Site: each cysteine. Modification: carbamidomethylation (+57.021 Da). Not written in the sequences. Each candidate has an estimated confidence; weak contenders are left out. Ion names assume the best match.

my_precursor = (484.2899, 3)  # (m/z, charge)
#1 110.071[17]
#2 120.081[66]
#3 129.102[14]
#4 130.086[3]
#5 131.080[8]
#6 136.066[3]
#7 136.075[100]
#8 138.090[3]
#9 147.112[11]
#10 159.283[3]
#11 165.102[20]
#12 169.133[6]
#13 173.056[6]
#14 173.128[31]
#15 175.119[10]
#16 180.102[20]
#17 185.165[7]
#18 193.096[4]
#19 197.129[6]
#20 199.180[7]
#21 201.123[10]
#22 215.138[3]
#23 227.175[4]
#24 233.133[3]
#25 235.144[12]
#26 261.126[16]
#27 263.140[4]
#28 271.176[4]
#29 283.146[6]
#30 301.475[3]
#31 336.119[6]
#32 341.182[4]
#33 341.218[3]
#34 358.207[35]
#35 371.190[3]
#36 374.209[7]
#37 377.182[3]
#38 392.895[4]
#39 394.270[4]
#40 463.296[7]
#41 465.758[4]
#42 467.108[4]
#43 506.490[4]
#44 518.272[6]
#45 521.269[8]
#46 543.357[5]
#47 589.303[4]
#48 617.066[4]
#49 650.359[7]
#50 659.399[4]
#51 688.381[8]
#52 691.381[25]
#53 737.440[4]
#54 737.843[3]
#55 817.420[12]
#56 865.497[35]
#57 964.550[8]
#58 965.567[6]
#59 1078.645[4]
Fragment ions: 175.119 is y1 +R, 543.357 is y5, 737.440 is y7 +GH, 865.497 is y9 +GA, 261.126 is b2 +IM[+15.9949], 374.209 is b3 +I, 271.176 is y2-NH3, 197.129 is b2-CH4SO, 233.133 is a2, 110.071 is H immonium
What it could be:
1. IM[+15.9949]ILVGAGHAALIR (0.99)
Mods: oxidation on M2 | Formula: C65H115N19O16S | Matched intensity: 17% | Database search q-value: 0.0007 | Source protein: TraB/GumN family protein (SAMN05444388_10698, A0A1M5PXR3) | Location: 233-246 | Observed mass: 1449.848 Da | Order not fixed by the main ion series: I1-M2, L4-V5, G6-A7, G8-H9, A10-I13

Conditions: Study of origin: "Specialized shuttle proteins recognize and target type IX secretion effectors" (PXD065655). The sample material stems from Flavobacterium johnsoniae. The sample: strain: CJ1827 (streptomycin-resistant derivative of ATCC 17061); material: cell lysate; medium: Casitone Yeast Extract (CYE); extract: anti-GFP co-immunoprecipitation after DSSO cross-linking. The digesting enzyme was trypsin. Spectra were acquired on Q Exactive Plus. Processing: isotope clusters collapsed and converted to charge 1; other peaks left as measured.